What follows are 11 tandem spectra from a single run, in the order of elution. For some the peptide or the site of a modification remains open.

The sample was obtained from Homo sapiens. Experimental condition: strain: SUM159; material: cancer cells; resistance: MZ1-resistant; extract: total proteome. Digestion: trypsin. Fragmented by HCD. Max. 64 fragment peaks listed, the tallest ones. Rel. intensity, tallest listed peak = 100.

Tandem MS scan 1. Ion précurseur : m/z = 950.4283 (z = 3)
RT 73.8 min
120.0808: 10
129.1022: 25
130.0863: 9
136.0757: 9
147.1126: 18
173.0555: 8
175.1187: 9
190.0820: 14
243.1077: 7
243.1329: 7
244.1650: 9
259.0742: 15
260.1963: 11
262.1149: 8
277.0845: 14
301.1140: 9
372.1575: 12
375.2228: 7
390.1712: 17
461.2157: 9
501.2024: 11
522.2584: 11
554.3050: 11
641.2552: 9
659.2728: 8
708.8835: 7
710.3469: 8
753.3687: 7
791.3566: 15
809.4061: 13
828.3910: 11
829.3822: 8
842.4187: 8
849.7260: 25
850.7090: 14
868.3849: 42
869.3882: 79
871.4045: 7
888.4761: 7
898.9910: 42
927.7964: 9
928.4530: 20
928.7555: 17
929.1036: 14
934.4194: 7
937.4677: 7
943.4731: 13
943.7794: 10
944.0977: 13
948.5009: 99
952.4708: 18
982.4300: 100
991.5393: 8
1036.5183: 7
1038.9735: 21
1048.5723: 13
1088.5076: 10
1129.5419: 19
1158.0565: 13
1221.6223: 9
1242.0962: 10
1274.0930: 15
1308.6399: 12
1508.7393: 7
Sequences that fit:
1) DGQPC[Carbamidomethyl]M[Oxidation]DHDRQTGEGVGPQEYTLLK at M+2	very likely, 90%
PTMs: carbamidomethylation on C5 and oxidation on M6
Chemical formula: C117H183N35O44S2
Share of listed intensity explained: 17%
Bonds covered: 7 of 24
Matched peaks:
- y_1-H2O, 129.1022
- y_1-NH3, 130.0863
- immonium Y, 136.0757
- y_1, 147.1126
- b_2, 173.0555
- y_2, 260.1963
- b_3, 301.1140
- y_22 3+, 849.7260
- y_16 2+, 888.4761
- y_17-NH3 2+, 937.4677
- precursor-NH3 3+, 944.0977
- y_8, 991.5393
- y_9, 1048.5723
- y_22 2+, 1274.0930

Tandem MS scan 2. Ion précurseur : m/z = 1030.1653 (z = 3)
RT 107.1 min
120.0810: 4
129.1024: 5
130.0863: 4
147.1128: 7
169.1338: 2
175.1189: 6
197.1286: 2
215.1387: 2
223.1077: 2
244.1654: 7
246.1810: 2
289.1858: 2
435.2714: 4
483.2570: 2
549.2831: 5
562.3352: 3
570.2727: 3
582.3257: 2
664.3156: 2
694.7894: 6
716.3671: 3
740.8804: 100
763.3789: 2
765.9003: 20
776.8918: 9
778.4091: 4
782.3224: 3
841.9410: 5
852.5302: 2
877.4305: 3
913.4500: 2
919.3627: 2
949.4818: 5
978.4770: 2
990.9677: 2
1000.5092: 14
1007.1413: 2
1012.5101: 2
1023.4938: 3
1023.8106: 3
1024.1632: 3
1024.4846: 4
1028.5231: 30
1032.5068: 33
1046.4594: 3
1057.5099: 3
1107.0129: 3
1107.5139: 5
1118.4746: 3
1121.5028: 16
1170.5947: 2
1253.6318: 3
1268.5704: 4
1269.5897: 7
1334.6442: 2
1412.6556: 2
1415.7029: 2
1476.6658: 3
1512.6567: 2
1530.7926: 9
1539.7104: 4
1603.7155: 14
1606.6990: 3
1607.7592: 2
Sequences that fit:
1) RLLQIIDRDGEEEEEEEEPLDESSVK at M+2	very likely, 90%
PTMs: none
Chemical formula: C128H208N34O54
Share of listed intensity explained: 13%
Bonds covered: 8 of 25
Matched peaks:
- y_1-H2O, 129.1024
- y_1-NH3, 130.0863
- y_1, 147.1128
- y_2, 246.1810
- y_5, 549.2831
- b_9 2+, 562.3352
- b_10-NH3 2+, 582.3257
- y_6, 664.3156
- b_7, 852.5302
- b_15 2+, 913.4500
- precursor-H2O 3+, 1023.4938
- precursor-NH3 3+, 1023.8106
- b_18 2+, 1107.0129
- b_18 2+ isotope, 1107.5139
- b_21 2+, 1269.5897

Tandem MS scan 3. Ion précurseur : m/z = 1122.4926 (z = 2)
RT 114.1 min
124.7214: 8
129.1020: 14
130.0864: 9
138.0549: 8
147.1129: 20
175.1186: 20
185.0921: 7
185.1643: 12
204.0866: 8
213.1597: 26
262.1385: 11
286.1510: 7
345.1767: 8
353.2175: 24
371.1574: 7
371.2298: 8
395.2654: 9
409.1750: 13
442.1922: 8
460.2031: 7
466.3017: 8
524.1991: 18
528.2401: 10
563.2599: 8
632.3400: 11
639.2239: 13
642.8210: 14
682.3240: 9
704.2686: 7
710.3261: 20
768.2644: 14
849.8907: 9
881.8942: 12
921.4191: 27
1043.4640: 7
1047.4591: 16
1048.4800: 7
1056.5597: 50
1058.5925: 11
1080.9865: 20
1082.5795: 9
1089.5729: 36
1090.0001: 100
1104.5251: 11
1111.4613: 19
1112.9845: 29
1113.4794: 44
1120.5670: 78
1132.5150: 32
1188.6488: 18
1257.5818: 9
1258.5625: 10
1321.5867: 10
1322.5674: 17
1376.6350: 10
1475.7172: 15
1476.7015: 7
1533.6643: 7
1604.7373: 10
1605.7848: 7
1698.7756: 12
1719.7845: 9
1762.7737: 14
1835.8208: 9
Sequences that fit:
1) ERYNFPNPNPFVEDDM[Oxidation]DK at M+1	near certain, 99%
PTMs: oxidation on M16
Chemical formula: C98H139N25O34S
Share of listed intensity explained: 41%
Bonds covered: 12 of 17
Matched peaks:
- y_1-H2O, 129.1020
- y_1-NH3, 130.0864
- y_1, 147.1129
- y_2, 262.1385
- b_2, 286.1510
- y_3-CH4SO, 345.1767
- y_3, 409.1750
- y_4-CH4SO, 460.2031
- y_4, 524.1991
- b_4, 563.2599
- y_5, 639.2239
- y_6-CH4SO, 704.2686
- b_5, 710.3261
- y_6, 768.2644
- b_7, 921.4191
- y_9-CH4SO, 1047.4591
- y_17-H2O 2+, 1048.4800
- a_9, 1104.5251
- y_9, 1111.4613
- precursor-H2O 2+, 1112.9845
- precursor-NH3 2+, 1113.4794
- b_9, 1132.5150
- y_11-CH4SO, 1258.5625
- y_11, 1322.5674
- b_11, 1376.6350
- b_12, 1475.7172
- y_13, 1533.6643
- b_13, 1604.7373
- b_14, 1719.7845

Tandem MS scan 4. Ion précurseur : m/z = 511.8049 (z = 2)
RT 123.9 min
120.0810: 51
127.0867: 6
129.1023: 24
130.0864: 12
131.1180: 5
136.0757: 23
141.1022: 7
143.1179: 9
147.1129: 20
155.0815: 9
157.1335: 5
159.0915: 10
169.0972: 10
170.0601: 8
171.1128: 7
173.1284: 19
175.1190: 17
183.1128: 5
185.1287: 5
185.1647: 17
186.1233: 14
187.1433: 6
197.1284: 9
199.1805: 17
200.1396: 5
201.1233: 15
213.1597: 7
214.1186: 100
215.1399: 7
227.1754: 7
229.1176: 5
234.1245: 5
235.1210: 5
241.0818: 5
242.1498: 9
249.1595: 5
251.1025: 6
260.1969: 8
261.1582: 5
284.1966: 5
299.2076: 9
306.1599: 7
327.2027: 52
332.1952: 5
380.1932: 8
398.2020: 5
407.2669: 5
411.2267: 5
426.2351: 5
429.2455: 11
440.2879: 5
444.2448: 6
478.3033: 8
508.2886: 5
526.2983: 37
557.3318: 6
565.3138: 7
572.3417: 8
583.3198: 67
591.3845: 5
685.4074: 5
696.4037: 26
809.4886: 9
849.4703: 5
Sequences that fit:
1) [Carbamyl]-AVLLGPPGAGK	very likely, 90%
PTMs: carbamylation on the N-terminus
Chemical formula: C46H79N13O13
Error: +3.1 ppm
Share of listed intensity explained: 59%
Bonds covered: 7 of 10
Matched peaks:
- internal GP-CO, 127.0867
- y_1-H2O, 129.1023
- y_1-NH3, 130.0864
- internal LG-CO, 143.1179
- y_1, 147.1129
- internal GP, 155.0815
- internal LG, 171.1128
- internal VL-CO, 185.1647
- a_2, 186.1233
- internal LL-CO, 199.1805
- internal VL, 213.1597
- b_2, 214.1186
- internal LL, 227.1754
- internal LLG, 284.1966
- a_3, 299.2076
- b_3, 327.2027
- y_4, 332.1952
- internal PPGAG, 380.1932
- y_5, 429.2455
- b_4, 440.2879
- y_6, 526.2983
- y_7, 583.3198
- y_8, 696.4037
- y_9, 809.4886

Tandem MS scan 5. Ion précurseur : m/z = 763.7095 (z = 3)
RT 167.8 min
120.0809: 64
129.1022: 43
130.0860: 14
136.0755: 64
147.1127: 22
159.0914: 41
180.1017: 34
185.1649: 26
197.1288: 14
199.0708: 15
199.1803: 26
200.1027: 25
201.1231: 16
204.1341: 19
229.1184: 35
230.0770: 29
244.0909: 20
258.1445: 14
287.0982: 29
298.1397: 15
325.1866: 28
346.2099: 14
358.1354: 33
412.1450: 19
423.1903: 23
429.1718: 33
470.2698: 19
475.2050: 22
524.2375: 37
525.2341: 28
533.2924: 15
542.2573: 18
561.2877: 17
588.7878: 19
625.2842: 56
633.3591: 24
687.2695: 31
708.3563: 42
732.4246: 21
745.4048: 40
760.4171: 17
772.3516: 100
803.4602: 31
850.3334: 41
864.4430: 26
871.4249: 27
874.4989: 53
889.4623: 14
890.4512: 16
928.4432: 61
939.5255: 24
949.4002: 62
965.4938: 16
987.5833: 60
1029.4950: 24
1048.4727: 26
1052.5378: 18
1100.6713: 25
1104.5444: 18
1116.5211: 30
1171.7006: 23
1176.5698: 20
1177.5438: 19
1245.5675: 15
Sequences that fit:
1) VFRVENPFDFM[Oxidation]ENISLEGK at M+2	very likely, 85%
PTMs: oxidation on M11
Chemical formula: C103H155N25O32S
Share of listed intensity explained: 15%
Bonds covered: 7 of 18
Matched peaks:
- immonium F, 120.0809
- y_1-H2O, 129.1022
- y_1-NH3, 130.0860
- y_1, 147.1127
- y_2, 204.1341
- y_5-H2O 2+, 258.1445
- y_5, 533.2924
- b_6, 745.4048
- y_7, 760.4171
- y_8, 889.4623
- b_9, 1104.5444

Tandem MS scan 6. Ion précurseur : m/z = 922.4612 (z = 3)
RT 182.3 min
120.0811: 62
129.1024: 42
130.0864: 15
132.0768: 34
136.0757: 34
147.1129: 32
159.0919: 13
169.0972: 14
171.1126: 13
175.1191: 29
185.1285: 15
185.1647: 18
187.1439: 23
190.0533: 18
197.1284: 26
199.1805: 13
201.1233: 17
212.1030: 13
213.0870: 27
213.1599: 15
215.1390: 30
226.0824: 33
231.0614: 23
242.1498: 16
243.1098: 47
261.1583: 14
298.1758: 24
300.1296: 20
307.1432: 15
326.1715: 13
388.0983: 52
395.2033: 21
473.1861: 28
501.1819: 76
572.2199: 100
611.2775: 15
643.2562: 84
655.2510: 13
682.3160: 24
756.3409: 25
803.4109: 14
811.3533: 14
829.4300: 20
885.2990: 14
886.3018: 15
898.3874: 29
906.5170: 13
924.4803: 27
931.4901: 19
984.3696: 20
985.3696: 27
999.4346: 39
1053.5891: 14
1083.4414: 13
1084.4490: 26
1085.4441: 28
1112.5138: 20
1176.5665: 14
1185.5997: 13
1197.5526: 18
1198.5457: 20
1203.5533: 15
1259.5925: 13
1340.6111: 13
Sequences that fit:
1) NQGATC[Carbamidomethyl]YM[Oxidation]NSLLQTLFFTNQLRK at M+1	toss-up, 55%
Matched peaks:
- immonium F, 120.0811
- y_1-H2O, 129.1024
- y_1-NH3, 130.0864
- immonium Y, 136.0757
- y_1, 147.1129
- b_2-NH3, 226.0824
- b_2, 243.1098
- b_3, 300.1296
- y_7, 906.5170
- y_8, 1053.5891

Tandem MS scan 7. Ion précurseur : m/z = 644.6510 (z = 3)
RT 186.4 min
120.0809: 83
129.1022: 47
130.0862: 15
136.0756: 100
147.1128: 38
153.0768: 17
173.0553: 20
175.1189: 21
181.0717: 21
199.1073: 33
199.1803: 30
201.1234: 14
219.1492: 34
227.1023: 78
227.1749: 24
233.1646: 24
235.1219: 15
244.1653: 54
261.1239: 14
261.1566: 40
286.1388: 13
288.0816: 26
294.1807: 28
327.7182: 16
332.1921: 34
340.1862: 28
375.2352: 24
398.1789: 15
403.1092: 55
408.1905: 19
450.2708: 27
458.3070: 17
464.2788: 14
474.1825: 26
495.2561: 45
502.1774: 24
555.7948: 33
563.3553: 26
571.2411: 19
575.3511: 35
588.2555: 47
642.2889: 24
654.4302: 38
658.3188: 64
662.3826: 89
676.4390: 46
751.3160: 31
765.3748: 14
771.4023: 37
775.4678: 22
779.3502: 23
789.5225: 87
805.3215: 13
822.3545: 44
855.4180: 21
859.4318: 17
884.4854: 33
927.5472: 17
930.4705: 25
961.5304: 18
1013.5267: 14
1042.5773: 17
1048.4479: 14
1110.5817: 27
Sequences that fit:
1) [Carbamyl]-HPYFYAPELLYYANK	likely, 75%
Matched peaks:
- immonium F, 120.0809
- y_1-H2O, 129.1022
- y_1-NH3, 130.0862
- immonium Y, 136.0756
- y_1, 147.1128
- a_1, 153.0768
- b_1, 181.0717
- y_2, 261.1566
- y_3, 332.1921
- internal PEL, 340.1862
- internal PYF, 408.1905
- y_4, 495.2561
- y_9 2+, 555.7948
- b_4, 588.2555
- internal PYFYA, 642.2889
- y_5, 658.3188
- b_5, 751.3160
- y_6, 771.4023
- b_6, 822.3545
- y_7, 884.4854
- y_8, 1013.5267
- b_8, 1048.4479
- y_9, 1110.5817

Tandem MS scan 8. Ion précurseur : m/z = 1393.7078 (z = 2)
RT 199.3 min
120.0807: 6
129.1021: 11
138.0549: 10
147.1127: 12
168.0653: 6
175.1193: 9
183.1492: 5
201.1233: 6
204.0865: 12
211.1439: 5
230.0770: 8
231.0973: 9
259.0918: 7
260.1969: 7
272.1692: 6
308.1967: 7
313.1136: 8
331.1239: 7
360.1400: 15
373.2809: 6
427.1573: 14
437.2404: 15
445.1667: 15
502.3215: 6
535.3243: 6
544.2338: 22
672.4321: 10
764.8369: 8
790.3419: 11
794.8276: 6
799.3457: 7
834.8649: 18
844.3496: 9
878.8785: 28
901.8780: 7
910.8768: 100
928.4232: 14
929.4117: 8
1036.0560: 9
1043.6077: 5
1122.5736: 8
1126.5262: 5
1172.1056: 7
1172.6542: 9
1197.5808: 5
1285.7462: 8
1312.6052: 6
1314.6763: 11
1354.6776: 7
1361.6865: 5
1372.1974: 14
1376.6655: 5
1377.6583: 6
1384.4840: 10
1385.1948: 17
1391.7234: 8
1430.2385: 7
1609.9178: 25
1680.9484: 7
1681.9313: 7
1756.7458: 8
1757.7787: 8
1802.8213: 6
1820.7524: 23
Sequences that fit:
1) [Carbamyl]-DATNVGDEGGFAPNILENKEGLELLK	very likely, 90%
PTMs: carbamylation on the N-terminus
Chemical formula: C120H192N32O44
Error: +8.6 ppm
Share of listed intensity explained: 32%
Bonds covered: 16 of 25
Matched peaks:
- immonium F, 120.0807
- y_1-H2O, 129.1021
- y_1, 147.1127
- b_2, 230.0770
- y_2, 260.1969
- b_3-H2O, 313.1136
- b_3, 331.1239
- y_3, 373.2809
- b_4-H2O, 427.1573
- b_4, 445.1667
- y_4, 502.3215
- b_5, 544.2338
- y_6, 672.4321
- y_19 2+, 1036.0560
- y_9, 1043.6077
- y_10, 1172.6542
- y_11, 1285.7462
- y_25 2+, 1314.6763
- precursor-NH3 2+, 1385.1948
- y_14, 1609.9178
- y_15, 1680.9484

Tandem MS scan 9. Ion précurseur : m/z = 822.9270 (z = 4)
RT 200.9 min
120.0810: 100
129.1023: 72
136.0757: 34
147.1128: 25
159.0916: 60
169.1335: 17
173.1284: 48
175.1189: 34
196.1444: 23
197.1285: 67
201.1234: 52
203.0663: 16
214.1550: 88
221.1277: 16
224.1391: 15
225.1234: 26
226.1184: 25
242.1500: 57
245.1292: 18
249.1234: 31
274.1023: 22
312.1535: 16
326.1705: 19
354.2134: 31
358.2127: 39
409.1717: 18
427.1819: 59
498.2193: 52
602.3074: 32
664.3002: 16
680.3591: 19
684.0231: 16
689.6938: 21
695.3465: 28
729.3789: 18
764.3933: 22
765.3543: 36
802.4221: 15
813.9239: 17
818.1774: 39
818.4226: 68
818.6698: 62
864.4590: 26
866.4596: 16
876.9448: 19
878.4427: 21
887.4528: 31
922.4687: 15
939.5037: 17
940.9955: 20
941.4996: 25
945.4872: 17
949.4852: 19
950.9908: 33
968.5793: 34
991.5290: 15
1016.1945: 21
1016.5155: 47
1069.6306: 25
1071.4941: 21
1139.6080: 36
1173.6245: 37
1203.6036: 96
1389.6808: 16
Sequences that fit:
1) QLSDAISIIGREDFPQKWPDLLTEM[Oxidation]VNR at M+1	very likely, 90%
PTMs: oxidation on M25
Chemical formula: C145H231N39O46S
Share of listed intensity explained: 65%
Bonds covered: 10 of 27
Matched peaks:
- immonium F, 120.0810
- immonium W, 159.0916
- internal LS-CO, 173.1284
- y_1, 175.1189
- internal LS, 201.1234
- internal SD, 203.0663
- a_2, 214.1550
- b_2-H2O, 224.1391
- b_2-NH3, 225.1234
- internal PQ, 226.1184
- b_2, 242.1500
- internal FP, 245.1292
- internal SDA, 274.1023
- b_3-NH3, 312.1535
- internal PDL, 326.1705
- internal PQK, 354.2134
- b_4-NH3, 427.1819
- b_5-NH3, 498.2193
- y_10 2+, 602.3074
- y_5, 664.3002
- y_11 2+, 695.3465
- b_14-H2O 2+, 764.3933
- y_6, 765.3543
- precursor-H2O 4+, 818.1774
- precursor-NH3 4+, 818.4226
- precursor-NH3 4+ isotope, 818.6698
- b_16-H2O 2+, 876.9448
- y_7, 878.4427
- y_22 3+, 887.4528
- b_17-H2O 2+, 940.9955
- b_17-NH3 2+, 941.4996
- y_15 2+, 945.4872
- y_8, 991.5290
- y_26 3+, 1016.1945
- y_10-CH4SO, 1139.6080
- y_10, 1203.6036
- y_11, 1389.6808

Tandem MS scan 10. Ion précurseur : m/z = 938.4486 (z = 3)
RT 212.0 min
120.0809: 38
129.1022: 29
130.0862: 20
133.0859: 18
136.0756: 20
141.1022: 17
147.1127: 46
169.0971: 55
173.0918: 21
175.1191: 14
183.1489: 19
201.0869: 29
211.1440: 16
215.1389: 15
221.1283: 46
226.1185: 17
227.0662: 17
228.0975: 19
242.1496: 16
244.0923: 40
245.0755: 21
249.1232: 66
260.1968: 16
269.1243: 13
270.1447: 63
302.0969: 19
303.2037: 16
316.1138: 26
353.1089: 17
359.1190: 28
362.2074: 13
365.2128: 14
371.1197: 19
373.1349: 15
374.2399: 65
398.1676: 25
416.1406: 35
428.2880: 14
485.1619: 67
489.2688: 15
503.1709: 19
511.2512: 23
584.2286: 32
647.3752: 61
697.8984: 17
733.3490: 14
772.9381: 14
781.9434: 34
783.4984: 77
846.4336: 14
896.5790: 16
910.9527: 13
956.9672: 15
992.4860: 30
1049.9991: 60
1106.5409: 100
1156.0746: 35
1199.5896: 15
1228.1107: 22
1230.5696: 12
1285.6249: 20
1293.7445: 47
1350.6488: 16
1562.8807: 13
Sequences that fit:
1) [Carbamyl]-AEDGSVIDYELIDQDARDLYDAGVK	very likely, 85%
PTMs: carbamylation on the N-terminus
Chemical formula: C120H185N31O47
Error: +7.1 ppm
Share of listed intensity explained: 45%
Bonds covered: 14 of 24
Matched peaks:
- y_1-H2O, 129.1022
- y_1-NH3, 130.0862
- immonium Y, 136.0756
- y_1, 147.1127
- internal ED-H2O, 227.0662
- b_2, 244.0923
- internal ED, 245.0755
- internal EDG, 302.0969
- y_3, 303.2037
- b_3, 359.1190
- y_4, 374.2399
- b_4, 416.1406
- b_5-H2O, 485.1619
- y_5, 489.2688
- b_5, 503.1709
- b_6-H2O, 584.2286
- y_13 2+, 733.3490
- y_15 2+, 846.4336
- y_16 2+, 910.9527
- y_17 2+, 992.4860
- y_18 2+, 1049.9991
- y_19 2+, 1106.5409
- y_20 2+, 1156.0746
- y_21 2+, 1199.5896
- y_22 2+, 1228.1107
- y_23 2+, 1285.6249

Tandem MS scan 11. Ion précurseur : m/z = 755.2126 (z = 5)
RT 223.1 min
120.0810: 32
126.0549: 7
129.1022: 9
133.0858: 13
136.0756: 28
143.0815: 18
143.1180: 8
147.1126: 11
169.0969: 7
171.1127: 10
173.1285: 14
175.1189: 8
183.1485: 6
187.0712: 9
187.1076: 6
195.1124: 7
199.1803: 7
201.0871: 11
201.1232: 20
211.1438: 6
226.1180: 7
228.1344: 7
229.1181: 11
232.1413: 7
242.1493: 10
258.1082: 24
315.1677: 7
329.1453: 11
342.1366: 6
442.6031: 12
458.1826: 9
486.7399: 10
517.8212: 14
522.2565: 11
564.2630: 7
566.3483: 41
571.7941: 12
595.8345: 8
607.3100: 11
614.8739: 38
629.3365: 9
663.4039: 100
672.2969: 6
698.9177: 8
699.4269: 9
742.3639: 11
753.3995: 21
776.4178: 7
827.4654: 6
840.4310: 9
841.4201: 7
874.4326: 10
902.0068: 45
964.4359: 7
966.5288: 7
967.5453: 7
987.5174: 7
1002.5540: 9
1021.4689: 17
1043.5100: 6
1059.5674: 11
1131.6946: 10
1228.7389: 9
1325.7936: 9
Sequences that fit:
1) GSSGASVAAAAAAAVAVVESM[Oxidation]VTATEVAPPPPPVEVPIRK at M+1	toss-up, 60%
Matched peaks:
- y_1-H2O, 129.1022
- y_1, 147.1126
- internal VAA, 242.1493
- internal GASV, 315.1677
- b_5-H2O, 342.1366
- y_12 3+, 442.6031
- y_9 2+, 517.8212
- y_10 2+, 566.3483
- y_11 2+, 614.8739
- y_12 2+, 663.4039
- y_13 2+, 698.9177
- b_14, 1043.5100
- y_10, 1131.6946
- y_11, 1228.7389
- y_12, 1325.7936